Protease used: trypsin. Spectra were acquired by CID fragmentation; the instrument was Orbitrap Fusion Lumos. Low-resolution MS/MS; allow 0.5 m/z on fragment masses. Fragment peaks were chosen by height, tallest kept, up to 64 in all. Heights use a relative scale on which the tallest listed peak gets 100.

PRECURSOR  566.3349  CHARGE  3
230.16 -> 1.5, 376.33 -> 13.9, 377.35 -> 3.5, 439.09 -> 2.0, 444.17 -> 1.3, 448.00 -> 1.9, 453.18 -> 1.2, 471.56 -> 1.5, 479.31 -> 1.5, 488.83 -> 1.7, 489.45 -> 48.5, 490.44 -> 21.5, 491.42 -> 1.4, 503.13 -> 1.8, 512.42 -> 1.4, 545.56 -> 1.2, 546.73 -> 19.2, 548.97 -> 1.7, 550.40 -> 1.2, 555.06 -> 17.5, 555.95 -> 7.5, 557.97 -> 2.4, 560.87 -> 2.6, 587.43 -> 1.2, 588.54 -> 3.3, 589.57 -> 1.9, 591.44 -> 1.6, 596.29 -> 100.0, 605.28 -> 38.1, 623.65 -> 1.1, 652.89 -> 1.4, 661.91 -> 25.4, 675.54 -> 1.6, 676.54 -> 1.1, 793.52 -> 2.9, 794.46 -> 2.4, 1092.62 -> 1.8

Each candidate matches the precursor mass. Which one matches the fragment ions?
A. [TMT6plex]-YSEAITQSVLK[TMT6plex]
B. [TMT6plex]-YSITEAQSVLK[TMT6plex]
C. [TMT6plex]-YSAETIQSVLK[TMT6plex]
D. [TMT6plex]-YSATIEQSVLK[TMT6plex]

The answer is A, [TMT6plex]-YSEAITQSVLK[TMT6plex].

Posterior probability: 99%
Peak labels: 596.29 [b9-H2O²⁺], 489.45 [y2], 605.28 [b9²⁺], 490.44 [y2 isotope], 546.73 [b8-H2O²⁺ or b8-NH3²⁺], 555.06 [b8²⁺], 376.33 [y1], 377.35 [y1 isotope], 588.54 [y3], 793.52 [b5]